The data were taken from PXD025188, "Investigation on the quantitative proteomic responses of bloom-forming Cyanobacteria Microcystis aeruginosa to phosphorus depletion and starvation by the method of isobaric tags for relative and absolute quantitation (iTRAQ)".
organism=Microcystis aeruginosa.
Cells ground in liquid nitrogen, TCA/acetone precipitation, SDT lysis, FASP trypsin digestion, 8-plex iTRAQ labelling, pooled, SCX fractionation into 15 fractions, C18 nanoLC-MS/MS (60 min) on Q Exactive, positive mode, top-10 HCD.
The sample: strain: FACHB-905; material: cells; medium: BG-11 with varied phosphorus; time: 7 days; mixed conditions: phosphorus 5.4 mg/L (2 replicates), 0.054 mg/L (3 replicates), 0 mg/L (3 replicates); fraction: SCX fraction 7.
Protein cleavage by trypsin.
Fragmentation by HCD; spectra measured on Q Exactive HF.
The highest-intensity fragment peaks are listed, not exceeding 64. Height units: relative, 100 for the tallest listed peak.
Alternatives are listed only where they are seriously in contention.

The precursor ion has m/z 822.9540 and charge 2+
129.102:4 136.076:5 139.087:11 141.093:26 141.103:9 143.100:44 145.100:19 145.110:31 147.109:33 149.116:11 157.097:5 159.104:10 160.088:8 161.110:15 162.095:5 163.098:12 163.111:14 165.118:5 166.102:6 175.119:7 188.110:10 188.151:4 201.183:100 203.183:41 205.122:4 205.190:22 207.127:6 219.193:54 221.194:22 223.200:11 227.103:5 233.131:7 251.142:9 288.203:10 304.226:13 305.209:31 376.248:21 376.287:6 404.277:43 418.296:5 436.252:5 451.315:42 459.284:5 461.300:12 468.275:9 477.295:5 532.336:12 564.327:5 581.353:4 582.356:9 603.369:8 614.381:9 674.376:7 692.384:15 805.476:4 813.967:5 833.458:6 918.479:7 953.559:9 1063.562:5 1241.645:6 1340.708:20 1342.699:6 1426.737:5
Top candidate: (itraq8)-VGAATETEMK(itraq8), 99%
PTMs: an iTRAQ 8-plex tag on the N-terminus and an iTRAQ 8-plex tag on K10
Elemental formula: C56[13C]14H121N17[15N]2O23S
Monoisotopic mass: 1643.9014 Da
Mass error: -4.8 ppm
Explained intensity: 20%
Backbone bonds with an ion: 7 of 9
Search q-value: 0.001
From protein: Chaperonin GroEL (groEL1, B0JUI2)
Protein's organism: Microcystis aeruginosa
Observed mass: 1643.893 Da
Residues the ladder does not order: T5-E6, T7-E8
Annotation: 451.315 y1+, 582.356 y2+, 1241.645 y9+, 404.277 b1+, 461.300 b2+, 532.336 b3+, 603.369 b4+, 833.458 b6+, 1063.562 b8+, 376.287 a1+, 305.209 whole tag